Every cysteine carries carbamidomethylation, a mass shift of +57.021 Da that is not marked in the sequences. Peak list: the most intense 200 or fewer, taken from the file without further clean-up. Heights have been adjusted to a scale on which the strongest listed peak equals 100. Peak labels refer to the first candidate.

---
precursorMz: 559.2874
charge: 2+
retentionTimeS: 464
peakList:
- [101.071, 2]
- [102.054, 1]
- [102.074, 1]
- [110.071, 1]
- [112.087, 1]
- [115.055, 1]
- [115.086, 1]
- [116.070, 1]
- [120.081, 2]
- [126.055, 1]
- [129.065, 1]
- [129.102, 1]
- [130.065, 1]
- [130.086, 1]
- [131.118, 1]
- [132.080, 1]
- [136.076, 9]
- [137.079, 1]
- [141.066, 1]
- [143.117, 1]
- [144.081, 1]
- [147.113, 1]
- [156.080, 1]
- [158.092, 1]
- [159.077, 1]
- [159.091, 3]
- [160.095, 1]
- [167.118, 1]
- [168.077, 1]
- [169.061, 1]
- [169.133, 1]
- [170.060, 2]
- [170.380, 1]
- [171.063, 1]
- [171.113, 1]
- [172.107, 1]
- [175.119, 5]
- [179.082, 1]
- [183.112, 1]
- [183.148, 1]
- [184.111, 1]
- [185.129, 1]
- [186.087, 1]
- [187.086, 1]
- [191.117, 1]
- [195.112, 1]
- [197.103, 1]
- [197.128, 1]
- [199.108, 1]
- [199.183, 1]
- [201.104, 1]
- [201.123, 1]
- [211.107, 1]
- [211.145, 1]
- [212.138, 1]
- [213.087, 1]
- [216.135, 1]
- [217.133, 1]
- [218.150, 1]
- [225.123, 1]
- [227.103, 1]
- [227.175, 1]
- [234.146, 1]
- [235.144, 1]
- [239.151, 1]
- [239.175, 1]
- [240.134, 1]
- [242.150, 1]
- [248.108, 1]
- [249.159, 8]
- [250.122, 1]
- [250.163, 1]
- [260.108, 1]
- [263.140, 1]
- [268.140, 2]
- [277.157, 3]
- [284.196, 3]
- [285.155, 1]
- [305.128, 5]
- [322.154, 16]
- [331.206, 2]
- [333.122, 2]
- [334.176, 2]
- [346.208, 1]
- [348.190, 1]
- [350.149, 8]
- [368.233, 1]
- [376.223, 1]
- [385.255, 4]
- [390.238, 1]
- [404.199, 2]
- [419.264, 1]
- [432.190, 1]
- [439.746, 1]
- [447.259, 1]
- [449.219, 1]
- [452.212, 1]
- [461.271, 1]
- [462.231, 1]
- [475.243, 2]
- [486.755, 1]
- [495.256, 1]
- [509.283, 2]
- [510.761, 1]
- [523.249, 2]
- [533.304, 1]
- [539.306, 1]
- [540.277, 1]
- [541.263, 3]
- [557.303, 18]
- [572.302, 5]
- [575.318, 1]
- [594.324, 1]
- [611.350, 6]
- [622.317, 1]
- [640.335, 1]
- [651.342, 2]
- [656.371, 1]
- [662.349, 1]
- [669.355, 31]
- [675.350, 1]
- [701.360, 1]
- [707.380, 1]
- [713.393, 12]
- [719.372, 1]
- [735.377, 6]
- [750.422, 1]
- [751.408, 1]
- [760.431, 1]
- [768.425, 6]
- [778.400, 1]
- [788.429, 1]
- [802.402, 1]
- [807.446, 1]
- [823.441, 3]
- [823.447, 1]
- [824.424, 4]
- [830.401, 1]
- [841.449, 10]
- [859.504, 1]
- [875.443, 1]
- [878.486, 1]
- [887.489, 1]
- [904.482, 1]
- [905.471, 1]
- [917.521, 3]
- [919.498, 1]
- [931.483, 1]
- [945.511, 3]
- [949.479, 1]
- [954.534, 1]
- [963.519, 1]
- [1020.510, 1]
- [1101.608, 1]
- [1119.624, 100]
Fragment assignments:
147.113  y1
218.150  y2
346.208  y3
572.302  y5
669.355  y6
768.425  y7
931.483  y8
350.149  b2
449.219  b3
129.102  y1-H2O
130.086  y1-NH3
201.123  y2-NH3
651.342  y6-H2O
322.154  a2
452.212  int(PPEQ)
523.249  int(PPEQA)
101.071  immonium Q
102.054  immonium E
136.076  immonium Y
159.091  immonium W
102.074  immonium Q M+1
137.079  immonium Y M+1
160.095  immonium W M+1
Best hit: WYVPPEQAK, probability 0.99
Modified residues: none; Elemental formula: C54H76N12O14; Theoretical neutral mass: 1116.5604 Da; Precursor mass error: -0.1 ppm; Share of listed intensity explained: 25%; Bond coverage: 7 of 8; Measured neutral mass: 1116.560 Da; Order not fixed by the main ion series: P5-E6

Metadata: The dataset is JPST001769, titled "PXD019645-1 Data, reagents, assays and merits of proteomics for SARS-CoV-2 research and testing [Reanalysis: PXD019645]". Protease for the digest: trypsin. Mass spectrometer: Orbitrap Fusion Lumos.